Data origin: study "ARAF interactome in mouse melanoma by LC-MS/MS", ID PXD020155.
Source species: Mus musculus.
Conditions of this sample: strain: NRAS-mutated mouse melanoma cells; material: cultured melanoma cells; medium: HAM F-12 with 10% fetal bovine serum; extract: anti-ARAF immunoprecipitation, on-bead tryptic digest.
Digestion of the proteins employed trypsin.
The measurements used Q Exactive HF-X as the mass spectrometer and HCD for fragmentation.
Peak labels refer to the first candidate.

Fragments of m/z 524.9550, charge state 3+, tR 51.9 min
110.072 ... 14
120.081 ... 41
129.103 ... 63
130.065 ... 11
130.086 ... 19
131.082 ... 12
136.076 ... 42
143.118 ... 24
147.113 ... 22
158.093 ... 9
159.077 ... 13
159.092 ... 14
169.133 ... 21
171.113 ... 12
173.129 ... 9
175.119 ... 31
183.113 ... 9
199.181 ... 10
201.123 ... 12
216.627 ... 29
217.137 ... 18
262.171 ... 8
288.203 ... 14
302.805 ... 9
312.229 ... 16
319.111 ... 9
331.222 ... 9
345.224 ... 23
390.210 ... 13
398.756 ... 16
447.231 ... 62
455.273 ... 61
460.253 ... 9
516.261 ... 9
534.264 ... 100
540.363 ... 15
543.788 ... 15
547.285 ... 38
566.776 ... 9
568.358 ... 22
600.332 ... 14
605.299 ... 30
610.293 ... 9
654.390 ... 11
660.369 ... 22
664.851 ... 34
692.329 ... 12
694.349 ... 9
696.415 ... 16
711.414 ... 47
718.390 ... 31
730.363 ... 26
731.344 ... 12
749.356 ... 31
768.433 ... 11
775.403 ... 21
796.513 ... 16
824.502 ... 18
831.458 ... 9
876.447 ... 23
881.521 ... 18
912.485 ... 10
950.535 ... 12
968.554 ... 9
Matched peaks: 175.119 is y1; 390.210 is y4; 447.231 is y5; 534.264 is y6; 605.299 is y7; 692.329 is y8; 749.356 is y9; 654.390 is b6; 711.414 is b7; 824.502 is b8; 881.521 is b9; 968.554 is b10; 158.093 is y1-NH3; 731.344 is y9-H2O; 950.535 is b10-H2O; 129.103 is a2
First choice: GVDRLLGLGSASGSAGR (confident)
Modified residues: none; Formula: C64H113N23O23; Error: +3.3 ppm; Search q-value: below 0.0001; From protein: Multiple myeloma tumor-associated protein 2 homolog (Mmtag2, Q99LX5); Measured neutral mass: 1571.843 Da